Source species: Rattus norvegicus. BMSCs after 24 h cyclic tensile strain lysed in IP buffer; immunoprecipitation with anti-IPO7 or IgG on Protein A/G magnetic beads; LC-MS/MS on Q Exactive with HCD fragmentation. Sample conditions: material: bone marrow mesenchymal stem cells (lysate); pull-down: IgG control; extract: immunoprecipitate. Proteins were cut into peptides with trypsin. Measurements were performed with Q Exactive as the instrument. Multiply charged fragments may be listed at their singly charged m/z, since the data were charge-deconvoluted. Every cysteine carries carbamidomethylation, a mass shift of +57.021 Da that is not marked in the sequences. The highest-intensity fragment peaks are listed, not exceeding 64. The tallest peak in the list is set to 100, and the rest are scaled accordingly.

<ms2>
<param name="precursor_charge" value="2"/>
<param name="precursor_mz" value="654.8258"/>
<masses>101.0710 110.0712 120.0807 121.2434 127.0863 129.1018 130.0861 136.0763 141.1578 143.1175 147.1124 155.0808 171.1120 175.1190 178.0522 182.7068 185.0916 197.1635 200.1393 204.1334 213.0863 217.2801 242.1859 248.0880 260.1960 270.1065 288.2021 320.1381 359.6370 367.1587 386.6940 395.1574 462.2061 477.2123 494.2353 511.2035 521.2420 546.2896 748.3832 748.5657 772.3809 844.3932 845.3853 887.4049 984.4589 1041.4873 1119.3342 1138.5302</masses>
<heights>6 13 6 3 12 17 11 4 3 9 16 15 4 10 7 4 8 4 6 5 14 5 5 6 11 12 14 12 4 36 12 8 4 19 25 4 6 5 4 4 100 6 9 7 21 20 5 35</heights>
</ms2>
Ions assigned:
175.1190,y1 +R
288.2021,y2 +I
546.2896,y4 +EE
772.3809,y6 +PE
386.6940,y6(2+)
887.4049,y7 +D
984.4589,y8 +P
1041.4873,y9 +G
521.2420,y9(2+)
1138.5302,y10 +P
171.1120,b2 +VA
143.1175,a2
127.0863,internal PG-28
155.0808,internal PG
185.0916,internal PD-28
213.0863,internal PD
270.1065,internal GPD
367.1587,internal PGPD
Proposed peptide: VAPGPDPEEEIR
Estimated probability: 99%
PTMs: none; Elemental formula: C56H89N15O21; Theoretical neutral mass: 1307.6357 Da; Bond coverage: 8 of 11; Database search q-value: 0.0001; Neutral mass: 1307.637 Da